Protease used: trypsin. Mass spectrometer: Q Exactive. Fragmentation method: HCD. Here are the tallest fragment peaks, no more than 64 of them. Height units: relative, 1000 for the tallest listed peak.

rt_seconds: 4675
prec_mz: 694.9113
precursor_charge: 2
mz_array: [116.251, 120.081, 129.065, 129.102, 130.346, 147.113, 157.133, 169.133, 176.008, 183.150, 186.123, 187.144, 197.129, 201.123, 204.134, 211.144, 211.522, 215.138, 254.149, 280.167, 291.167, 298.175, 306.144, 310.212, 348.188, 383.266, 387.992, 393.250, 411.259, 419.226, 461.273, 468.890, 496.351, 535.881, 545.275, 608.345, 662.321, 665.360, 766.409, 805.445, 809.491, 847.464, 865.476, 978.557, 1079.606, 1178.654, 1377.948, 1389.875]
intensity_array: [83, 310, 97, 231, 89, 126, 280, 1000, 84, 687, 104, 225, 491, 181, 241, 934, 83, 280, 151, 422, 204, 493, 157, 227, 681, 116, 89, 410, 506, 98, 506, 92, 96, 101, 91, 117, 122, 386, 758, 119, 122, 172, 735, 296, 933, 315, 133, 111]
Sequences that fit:
* LPVTIVTGFLGSGK	99%
Modified residues: none
Calculated monoisotopic mass: 1387.8075 Da
Mass error: +0.4 ppm
Intensity explained: 84%
Observed mass: 1387.808 Da
Order taken from the database: L1-P2
Fragment annotation: internal-PV-CO 169.13, b2 211.14, y11 1079.61, y8 766.41, y9 865.48, a2 183.15, y4 348.19, b4 411.26, y5 461.27, internal-PVT 298.18, internal-PV 197.13, internal-PVT-H2O 280.17, b4-H2O 393.25, y7 665.36, Imm-F 120.08, y10 978.56, internal-TI 215.14, y2 204.13, y1-H2O 129.10, b3 310.21, internal-TI-CO 187.14, y3 291.17, internal-VT 201.12, y9-H2O 847.46, internal-TGF 306.14, y1 147.11, y6 608.35, a4 383.27, y2-H2O 186.12, internal-TGFL 419.23